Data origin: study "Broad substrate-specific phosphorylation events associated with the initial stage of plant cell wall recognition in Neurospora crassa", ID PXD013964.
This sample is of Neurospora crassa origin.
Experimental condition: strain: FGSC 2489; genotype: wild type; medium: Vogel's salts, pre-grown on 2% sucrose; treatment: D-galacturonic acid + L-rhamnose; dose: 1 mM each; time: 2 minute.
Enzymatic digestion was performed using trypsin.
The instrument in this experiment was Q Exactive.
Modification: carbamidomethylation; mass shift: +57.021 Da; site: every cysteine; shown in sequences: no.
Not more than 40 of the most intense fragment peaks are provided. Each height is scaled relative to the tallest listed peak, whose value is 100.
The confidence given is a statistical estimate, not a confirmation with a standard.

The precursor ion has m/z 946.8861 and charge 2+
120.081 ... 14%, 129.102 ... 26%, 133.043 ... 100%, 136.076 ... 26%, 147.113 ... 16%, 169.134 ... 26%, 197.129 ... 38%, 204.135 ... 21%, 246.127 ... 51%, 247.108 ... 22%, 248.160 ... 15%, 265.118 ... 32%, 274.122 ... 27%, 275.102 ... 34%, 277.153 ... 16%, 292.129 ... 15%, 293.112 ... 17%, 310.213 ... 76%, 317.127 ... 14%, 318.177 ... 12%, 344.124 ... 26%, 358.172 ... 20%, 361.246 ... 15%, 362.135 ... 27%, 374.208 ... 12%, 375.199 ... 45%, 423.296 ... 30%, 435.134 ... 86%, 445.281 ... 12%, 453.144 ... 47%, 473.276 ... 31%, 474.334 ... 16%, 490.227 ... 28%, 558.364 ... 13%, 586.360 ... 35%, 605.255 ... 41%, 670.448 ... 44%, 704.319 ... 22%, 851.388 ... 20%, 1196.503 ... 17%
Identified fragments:
147.113	y1 +K
204.135	y2 +G
318.177	y3 +N
375.199	y4 +G
490.227	y5 +D
605.255	y6 +D
704.319	y7 +V
851.388	y8 +F
1196.503	y11 +SEE
293.112	b2 +EY
453.144	b3 +C
129.102	y1-H2O
358.172	y4-NH3
275.102	b2-H2O
435.134	b3-H2O
265.118	a2
246.127	internal-CI-CO
274.122	internal-CI
120.081	immonium F
133.043	immonium C(cam)
136.076	immonium Y
Best match: EYCIMSEEFVDDGNGK [99%]
PTMs: only the fixed ones | Molecular formula: C79H117N19O31S2 | Monoisotopic mass: 1891.7604 Da | Error: -1.5 ppm | Explained intensity: 59% | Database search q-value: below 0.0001 | From protein: Glutamate synthase [NADH] (en(am)-2, V5IN94) | Stretches of unproven order: E1-Y2, I4-M5, S6-E8